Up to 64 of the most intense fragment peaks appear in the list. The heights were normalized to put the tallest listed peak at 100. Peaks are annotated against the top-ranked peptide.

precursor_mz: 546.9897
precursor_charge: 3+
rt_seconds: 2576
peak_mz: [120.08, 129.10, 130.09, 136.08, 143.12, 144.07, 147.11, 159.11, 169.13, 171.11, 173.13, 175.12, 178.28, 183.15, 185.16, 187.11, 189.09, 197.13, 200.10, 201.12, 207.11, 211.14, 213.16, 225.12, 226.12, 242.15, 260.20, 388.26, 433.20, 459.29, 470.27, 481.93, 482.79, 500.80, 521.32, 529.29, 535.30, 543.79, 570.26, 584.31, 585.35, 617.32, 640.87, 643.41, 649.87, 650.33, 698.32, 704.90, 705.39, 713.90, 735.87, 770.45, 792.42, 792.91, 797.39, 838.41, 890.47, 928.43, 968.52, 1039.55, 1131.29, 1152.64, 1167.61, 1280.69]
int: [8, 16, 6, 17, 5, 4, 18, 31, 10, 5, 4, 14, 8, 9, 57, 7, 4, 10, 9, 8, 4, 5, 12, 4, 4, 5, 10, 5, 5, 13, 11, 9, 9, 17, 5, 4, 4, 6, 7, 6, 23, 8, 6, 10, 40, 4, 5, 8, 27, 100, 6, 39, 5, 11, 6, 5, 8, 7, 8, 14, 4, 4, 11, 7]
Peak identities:
  147.11 y1
  260.20 y2
  388.26 y3
  459.29 y4
  643.41 y6
  521.32 y9^2
  585.35 y10^2
  649.87 y11^2
  713.90 y12^2
  770.45 y13^2
  213.16 b2
  129.10 y1-18
  130.09 y1-17
  640.87 y11-18^2
  704.90 y12-18^2
  705.39 y12-17^2
  185.16 a2
  200.10 internal-AQ
  242.15 internal-LQ
Candidate: VLQEQRLEAIAQIK
Estimated probability: 99%
Alternatives: none
Modified residues: none
Mass error: +0.5 ppm
Share of listed intensity explained: 54%
Bond coverage: 10 of 13
From protein: Uncharacterized protein YhiI (yhiI, P37626)
Location: 82-95
Order not shown by the fragments: R6-E8, A9-I10

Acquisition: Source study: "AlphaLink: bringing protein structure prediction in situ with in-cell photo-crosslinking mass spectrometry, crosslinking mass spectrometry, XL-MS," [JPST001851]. Sample: Escherichia coli. The protease here was trypsin. The data come from Orbitrap Fusion Lumos.